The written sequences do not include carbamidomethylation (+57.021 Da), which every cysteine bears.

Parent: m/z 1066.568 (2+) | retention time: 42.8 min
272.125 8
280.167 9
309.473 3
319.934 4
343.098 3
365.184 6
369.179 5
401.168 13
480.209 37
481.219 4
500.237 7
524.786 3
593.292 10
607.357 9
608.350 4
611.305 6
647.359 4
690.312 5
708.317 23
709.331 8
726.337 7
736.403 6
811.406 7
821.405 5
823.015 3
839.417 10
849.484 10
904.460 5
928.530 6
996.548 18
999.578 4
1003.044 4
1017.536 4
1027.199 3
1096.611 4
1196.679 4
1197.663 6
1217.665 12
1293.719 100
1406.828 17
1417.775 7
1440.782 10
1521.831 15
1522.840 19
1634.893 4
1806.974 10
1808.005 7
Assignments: 607.357: y5 | 736.403: y6 +E | 849.484: y7 +L | 996.548: y8 +F | 1196.679: y10 +TV | 1293.719: y11 +P | 647.359: y11++ | 1406.828: y12 +L | 1521.831: y13 +D | 1634.893: y14 +L | 1806.974: y16 +GD | 611.305: b6 | 726.337: b7 +D | 839.417: b8 +L | 365.184: b4-H2O | 480.209: b5-H2O | 593.292: b6-H2O | 708.317: b7-H2O | 821.405: b8-H2O | 272.125: VGD internal | 369.179: PVGD internal | 401.168: GDLD internal | 1522.840: y13 isotope
First choice: EPVGDLDLPTVFLEGYVLR (99%)
Elemental formula: C99H154N22O30; Share of listed intensity explained: 72%; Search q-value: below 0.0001

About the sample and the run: The sample was prepared from Myxococcus xanthus. The sample: material: cells; treatment: biotin 100 µM and cephalexin 35 µg/ml; time: 4 h; medium: 1% CTT liquid medium; extract: streptavidin enrichment of biotinylated proteins, on-bead tryptic digest. The digest was prepared with trypsin. Tandem mass spectra were obtained on Orbitrap Exploris 480 by means of HCD fragmentation.